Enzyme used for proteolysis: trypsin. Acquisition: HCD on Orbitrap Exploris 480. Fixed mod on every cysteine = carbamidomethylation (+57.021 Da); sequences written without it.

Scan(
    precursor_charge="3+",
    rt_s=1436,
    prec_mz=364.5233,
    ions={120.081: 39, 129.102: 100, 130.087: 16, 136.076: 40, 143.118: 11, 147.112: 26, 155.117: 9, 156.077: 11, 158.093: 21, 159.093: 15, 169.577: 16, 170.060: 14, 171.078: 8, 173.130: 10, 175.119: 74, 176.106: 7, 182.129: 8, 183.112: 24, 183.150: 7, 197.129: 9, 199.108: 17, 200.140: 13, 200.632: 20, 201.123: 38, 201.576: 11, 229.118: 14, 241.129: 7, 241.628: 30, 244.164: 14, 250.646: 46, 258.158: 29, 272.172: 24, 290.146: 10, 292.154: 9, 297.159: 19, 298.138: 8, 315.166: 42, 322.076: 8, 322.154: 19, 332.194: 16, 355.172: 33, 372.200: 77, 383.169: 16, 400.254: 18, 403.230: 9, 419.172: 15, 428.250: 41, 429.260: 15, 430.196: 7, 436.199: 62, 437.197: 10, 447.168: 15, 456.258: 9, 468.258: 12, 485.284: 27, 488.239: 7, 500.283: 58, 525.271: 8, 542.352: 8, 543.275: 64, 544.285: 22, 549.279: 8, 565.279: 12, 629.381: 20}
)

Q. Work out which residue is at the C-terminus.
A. Arginine [R].

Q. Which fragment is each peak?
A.
y1	175.12
y2	322.15
y3	436.20
y4	549.28
b2	200.14
b3	315.17
b4	428.25
b5	543.28
y1-NH3	158.09
y2-CH4SO	258.16
y3-CH4SO	372.20
y3-NH3	419.17
y4-CH4SO	485.28
b2-H2O	182.13
b2-NH3	183.11
b3-H2O	297.16
b3-NH3	298.14
b5-H2O	525.27
a4	400.25

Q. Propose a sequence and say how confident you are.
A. KADIDLNM[+15.9949]R
Assignment confidence: 99%